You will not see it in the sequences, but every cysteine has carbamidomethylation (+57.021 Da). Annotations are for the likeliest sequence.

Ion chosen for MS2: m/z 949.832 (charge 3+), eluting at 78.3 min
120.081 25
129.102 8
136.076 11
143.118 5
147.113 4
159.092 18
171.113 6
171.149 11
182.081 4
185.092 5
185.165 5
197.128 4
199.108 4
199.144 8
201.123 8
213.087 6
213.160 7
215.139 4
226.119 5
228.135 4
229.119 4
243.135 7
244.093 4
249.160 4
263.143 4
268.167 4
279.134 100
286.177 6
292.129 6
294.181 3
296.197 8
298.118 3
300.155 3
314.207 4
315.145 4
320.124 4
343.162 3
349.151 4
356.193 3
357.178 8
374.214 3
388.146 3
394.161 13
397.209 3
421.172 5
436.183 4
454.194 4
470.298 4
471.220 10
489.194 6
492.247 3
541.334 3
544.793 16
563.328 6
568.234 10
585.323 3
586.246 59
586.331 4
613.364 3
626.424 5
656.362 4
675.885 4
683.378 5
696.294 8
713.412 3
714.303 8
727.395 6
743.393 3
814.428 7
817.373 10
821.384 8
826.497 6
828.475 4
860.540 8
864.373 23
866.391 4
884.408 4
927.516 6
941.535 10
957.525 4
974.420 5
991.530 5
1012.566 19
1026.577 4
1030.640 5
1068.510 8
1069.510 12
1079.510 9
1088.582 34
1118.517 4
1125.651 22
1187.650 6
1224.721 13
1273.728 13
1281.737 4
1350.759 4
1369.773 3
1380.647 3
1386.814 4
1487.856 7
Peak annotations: 182.081 y1+ +Y, 279.134 y2+ +P, 394.161 y3+ +D, 864.373 y8+, 199.144 b2+ +VV, 286.177 b3+ +S, 470.298 b5+ +LA, 585.323 b6+ +D, 713.412 b7+ +K, 826.497 b8+ +L, 941.535 b9+ +D, 1012.566 b10+ +A, 1125.651 b11+ +I, 563.328 b11++, 1224.721 b12+ +V, 1281.737 b13+ +G, 974.420 y9-H2O+, 268.167 b3-H2O+, 1350.759 b14-H2O+, 675.885 b14-H2O++, 171.149 a2+, 228.135 GIG internal, 292.129 GSF internal, 300.155 LAD internal, 343.162 PTGS internal, 349.151 GSFG internal, 388.146 GSQD internal, 471.220 PTGSQ internal, 586.246 PTGSQD internal, 120.081 immonium F, 136.076 immonium Y
Sequence: VVSLADKLDAIVGSFGIGIQPTGSQDPY [secure, 99%]
Elemental formula: C128H203N31O42 | Bonds covered: 15 of 27 | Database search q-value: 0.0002 | Protein: Glycine--tRNA ligase beta subunit (glyS, A0A857DGK3) | Position in protein: 451-478 | Organism: Dehalobacter restrictus | Neutral mass: 2846.474 Da | Peptide ends: one end was not made by the enzyme

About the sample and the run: In terms of species, the sample is from Dehalobacter restrictus. Sonication lysis, ultracentrifugation into soluble and membrane fractions, RapiGest, reduction/alkylation, Trypsin/LysC digestion, C18 stage tip; nanoLC C18 150 min gradient on Orbitrap Exploris 480, DDA top10 HCD. Peptides were generated by digestion with trypsin. Instrument: Orbitrap Exploris 480 (fragmentation by HCD).